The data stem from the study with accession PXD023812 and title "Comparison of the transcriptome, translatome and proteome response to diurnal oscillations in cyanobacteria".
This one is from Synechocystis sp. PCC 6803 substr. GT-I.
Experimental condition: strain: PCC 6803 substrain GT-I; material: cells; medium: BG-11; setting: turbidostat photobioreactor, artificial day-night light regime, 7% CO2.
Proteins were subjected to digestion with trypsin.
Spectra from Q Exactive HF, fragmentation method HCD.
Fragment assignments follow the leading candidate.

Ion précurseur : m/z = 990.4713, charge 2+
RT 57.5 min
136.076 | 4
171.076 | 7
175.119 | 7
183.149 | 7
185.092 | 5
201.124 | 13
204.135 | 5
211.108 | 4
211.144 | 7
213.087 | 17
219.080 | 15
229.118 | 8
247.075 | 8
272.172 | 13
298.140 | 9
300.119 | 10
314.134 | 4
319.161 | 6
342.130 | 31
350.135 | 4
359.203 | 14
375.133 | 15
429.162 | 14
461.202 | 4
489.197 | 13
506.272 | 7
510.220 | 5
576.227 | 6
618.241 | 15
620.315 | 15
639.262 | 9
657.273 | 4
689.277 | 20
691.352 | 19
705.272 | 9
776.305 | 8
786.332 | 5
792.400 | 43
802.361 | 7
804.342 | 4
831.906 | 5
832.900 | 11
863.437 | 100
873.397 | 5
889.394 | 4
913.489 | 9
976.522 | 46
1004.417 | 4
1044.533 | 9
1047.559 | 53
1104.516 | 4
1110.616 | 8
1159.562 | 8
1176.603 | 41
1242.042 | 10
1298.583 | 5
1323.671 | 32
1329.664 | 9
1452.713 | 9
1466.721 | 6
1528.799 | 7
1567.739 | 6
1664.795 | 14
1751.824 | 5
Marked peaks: 175.119: y1; 185.092: internal-SP; 201.124: a2; 211.108: b2-H2O; 213.087: internal-PD; 229.118: b2; 272.172: y2; 298.140: b3-H2O; 300.119: internal-SPD; 342.130: internal-PDE; 359.203: y3; 429.162: internal-SPDE; 489.197: internal-PDEF; 506.272: y4; 510.220: b5-H2O; 618.241: internal-PDEFE; 620.315: y5; 639.262: b6-H2O; 657.273: b6; 689.277: internal-PDEFEA; 691.352: y6; 786.332: b7-H2O; 792.400: y7; 804.342: b7; 832.900: y15(2+); 863.437: y8; 976.522: y9; 1004.417: b9; 1047.559: y10; 1176.603: y11; 1323.671: y12; 1452.713: y13; 1567.739: y14; 1664.795: y15; 1751.824: y16
Sequences that fit:
#1 EVSPDEFEAIATANFSPR [0.99]
Elemental formula: C87H130N22O31; Monoisotopic mass: 1978.9272 Da; Precursor error: +0.4 ppm; Intensity explained: 75%; Bond coverage: 16 of 17; Protein match: GumB protein (gumB, P73198); Position in protein: 368-385; Species: Synechocystis sp.; Neutral mass: 1978.928 Da; Residues whose order the peaks leave open: E1-V2
Looks chimeric with: DMQIDC[Carbamidomethyl]TNYAYEHGIDMPEIVNWR (3+), giving 247.075: b2; 375.133: b3; 913.489: y7; 1044.533: y8; 1159.562: y9; 1329.664: y11; 1466.721: y12